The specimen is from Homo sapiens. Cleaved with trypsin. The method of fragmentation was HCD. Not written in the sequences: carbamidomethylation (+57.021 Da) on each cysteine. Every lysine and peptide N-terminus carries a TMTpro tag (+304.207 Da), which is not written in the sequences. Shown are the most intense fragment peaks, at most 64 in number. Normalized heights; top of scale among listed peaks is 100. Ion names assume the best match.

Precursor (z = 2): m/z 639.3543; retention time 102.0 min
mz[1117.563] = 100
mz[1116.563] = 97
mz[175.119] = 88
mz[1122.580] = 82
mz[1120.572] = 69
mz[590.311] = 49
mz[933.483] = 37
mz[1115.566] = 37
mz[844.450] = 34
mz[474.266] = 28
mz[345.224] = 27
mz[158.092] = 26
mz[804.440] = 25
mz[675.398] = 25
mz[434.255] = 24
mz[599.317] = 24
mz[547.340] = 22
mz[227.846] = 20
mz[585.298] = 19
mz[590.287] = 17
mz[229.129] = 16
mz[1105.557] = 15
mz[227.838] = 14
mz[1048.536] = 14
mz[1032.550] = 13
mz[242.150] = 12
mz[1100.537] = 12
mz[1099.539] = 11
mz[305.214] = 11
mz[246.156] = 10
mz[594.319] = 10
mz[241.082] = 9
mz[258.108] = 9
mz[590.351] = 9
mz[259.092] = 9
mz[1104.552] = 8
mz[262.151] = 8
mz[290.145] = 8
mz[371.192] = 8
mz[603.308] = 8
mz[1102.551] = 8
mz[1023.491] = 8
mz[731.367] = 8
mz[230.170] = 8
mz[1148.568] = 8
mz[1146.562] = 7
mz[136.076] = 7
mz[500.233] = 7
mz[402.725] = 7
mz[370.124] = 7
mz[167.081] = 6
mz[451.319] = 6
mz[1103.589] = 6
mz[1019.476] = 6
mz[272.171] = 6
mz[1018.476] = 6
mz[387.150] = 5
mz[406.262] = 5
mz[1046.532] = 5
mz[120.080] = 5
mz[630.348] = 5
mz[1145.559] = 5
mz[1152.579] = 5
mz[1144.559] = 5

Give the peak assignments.
175.119 y1, 246.156 y2, 345.224 y3, 474.266 y4, 603.308 y5, 731.367 y6, 844.450 y7, 434.255 b1, 547.340 b2, 675.398 b3, 804.440 b4, 933.483 b5, 1032.550 b6, 1103.589 b7, 158.092 y1-NH3, 229.129 y2-NH3, 585.298 y5-H2O, 406.262 a1, 630.348 precursor-H2O(2+), 371.192 int. LQE, 387.150 int. QEE, 500.233 int. LQEE, 305.214 cleaved tag

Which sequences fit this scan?
- ELQEEVAR, probability 99%